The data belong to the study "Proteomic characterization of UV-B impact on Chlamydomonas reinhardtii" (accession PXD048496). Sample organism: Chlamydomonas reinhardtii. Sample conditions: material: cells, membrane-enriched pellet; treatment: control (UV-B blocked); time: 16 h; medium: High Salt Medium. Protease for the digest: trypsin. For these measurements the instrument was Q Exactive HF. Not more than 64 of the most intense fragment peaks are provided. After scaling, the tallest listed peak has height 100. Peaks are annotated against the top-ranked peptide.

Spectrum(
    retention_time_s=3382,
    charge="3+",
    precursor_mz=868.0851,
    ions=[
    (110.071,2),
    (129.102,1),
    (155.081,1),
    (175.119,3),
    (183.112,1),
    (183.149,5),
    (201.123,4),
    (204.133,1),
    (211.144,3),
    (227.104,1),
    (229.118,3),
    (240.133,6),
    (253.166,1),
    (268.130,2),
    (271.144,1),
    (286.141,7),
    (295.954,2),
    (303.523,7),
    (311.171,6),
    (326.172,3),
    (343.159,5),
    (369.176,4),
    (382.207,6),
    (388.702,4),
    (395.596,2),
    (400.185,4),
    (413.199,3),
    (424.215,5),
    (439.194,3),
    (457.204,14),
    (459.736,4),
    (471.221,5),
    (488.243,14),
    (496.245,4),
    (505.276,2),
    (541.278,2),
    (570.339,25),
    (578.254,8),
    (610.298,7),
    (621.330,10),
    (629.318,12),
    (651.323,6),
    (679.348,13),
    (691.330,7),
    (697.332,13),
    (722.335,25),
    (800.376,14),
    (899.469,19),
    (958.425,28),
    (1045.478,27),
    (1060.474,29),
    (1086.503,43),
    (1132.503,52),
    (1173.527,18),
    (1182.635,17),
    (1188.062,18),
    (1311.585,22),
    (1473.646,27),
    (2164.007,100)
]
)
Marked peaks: 175.119 -> y1+, 488.243 -> y4+, 1060.474 -> y9+, 1173.527 -> y10+, 1473.646 -> y12+, 2164.007 -> y18+, 229.118 -> b2+, 326.172 -> b3+, 651.323 -> b6+, 471.221 -> y4-NH3+, 400.185 -> y7-H2O++, 201.123 -> a2+, 578.254 -> internal PDHLD, 110.071 -> imm(H)
Match: EVPIPDHLDIYHLDQEAEPSER
Probability: 90%
Other contenders: n/a
Formula: C114H172N30O40
Calculated monoisotopic mass: 2601.2347 Da
Precursor mass error: -0.5 ppm
Cleavages seen: 9 of 21
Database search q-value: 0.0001
From protein: ABC transporter domain-containing protein (CHLRE_11g467781v5, A0A2K3D802)
Protein positions: 116-137
Precursor neutral mass: 2601.233 Da
Residues whose order the peaks leave open: E1-V2, P5-D6, H7-I10, Y11-H12, D14-E18, P19-E21